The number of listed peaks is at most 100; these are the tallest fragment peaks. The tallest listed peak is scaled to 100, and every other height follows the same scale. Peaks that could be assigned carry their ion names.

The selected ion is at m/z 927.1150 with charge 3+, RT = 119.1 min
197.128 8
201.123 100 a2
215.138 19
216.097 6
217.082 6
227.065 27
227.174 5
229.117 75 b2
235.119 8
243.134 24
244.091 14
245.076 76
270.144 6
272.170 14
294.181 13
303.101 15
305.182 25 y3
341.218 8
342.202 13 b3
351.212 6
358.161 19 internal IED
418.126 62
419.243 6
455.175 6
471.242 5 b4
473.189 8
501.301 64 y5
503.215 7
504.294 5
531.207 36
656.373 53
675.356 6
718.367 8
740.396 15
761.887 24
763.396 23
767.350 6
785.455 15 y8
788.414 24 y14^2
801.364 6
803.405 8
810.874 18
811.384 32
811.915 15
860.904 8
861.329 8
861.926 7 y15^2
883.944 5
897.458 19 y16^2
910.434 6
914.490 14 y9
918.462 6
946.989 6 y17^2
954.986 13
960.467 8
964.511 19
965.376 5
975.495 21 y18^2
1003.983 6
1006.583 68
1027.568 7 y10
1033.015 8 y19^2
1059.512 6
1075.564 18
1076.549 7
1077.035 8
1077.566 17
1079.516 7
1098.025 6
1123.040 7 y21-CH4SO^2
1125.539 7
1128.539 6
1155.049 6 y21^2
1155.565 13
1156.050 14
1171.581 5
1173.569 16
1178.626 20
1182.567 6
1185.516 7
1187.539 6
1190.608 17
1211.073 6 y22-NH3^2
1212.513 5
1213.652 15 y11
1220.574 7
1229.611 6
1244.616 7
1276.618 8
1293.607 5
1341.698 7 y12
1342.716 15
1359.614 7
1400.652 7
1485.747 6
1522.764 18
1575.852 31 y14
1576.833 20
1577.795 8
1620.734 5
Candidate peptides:
  DIIEDEDGVAM[+15.9949]PHQWLEGNLPVSAK - very high
Modifications: oxidation on M11
Molecular formula: C121H187N31O42S
Calculated monoisotopic mass: 2778.3171 Da
Precursor error: +2.2 ppm
Bond coverage: 16 of 24
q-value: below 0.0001
Source protein: Diacylglycerol kinase eta (Dgkh, D3YXJ0)
Protein positions: 233-257
Protein's organism: Mus musculus
Stretches of unproven order: D1-I2, D5-E6, P12-H13, G18-L20, P21-V22, S23-K25

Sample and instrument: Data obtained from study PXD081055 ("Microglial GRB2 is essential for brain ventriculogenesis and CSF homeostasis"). The sample is from Mus musculus. Whole brain lysed in RIPA, reduced, alkylated, chloroform/methanol precipitated, LysC/trypsin digested, C18 desalted; nanoLC (nanoACQUITY C18, 180 min gradient) on Q Exactive Plus, data-dependent top-20 HCD, label-free quantification. Recorded for this sample: material: whole brain; genotype: wild type (Grb2 fl/fl control). Protein cleavage by trypsin. Spectra were acquired by HCD fragmentation; the instrument was Q Exactive Plus.